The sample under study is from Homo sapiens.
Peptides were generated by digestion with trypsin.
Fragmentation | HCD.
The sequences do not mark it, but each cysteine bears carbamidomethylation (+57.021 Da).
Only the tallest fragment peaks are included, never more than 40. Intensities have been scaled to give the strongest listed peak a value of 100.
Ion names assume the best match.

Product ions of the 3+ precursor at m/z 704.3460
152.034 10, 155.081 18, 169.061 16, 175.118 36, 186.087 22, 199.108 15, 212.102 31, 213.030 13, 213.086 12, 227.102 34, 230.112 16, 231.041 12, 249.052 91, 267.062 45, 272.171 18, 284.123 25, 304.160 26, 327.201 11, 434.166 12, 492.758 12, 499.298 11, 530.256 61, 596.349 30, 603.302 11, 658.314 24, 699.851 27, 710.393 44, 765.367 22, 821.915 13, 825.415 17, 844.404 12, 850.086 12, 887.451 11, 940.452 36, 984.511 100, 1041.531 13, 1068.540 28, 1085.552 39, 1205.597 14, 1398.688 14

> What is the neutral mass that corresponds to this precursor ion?
First m/z − 1.00728, then × 3: 2110.016 Da.

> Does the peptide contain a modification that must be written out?
No, nothing to report.

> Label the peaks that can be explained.
m/z 155.081: int. GP
m/z 169.061: b2-NH3
m/z 175.118: y1
m/z 186.087: b2
m/z 199.108: int. TP
m/z 212.102: int. QT-H2O
m/z 227.102: int. PE
m/z 230.112: int. QT
m/z 284.123: int. GPE
m/z 304.160: y2
m/z 327.201: int. PTK
m/z 492.758: y8²⁺
m/z 530.256: y4
m/z 658.314: y5
m/z 699.851: y13²⁺
m/z 765.367: y14²⁺
m/z 821.915: y15²⁺
m/z 887.451: y7
m/z 984.511: y8
m/z 1068.540: y9-NH3
m/z 1085.552: y9
m/z 1398.688: y13

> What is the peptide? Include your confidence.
{"GQGPELMGGAQTPTKQPEER": "99%"}

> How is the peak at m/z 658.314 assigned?
m/z 658.314 corresponds to y5, i.e. the last 5 residues (QPEER), charge 1+.

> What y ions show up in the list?
y1, y2, y4, y5, y7, y8, y9, y13, y14 and y15.

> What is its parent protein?
Apolipoprotein B receptor (APOBR, Q0VD83), residues 561 to 580.

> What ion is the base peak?
The peak at m/z 984.511 comes from y8, that is, the last 8 residues (PTKQPEER), charge 1+.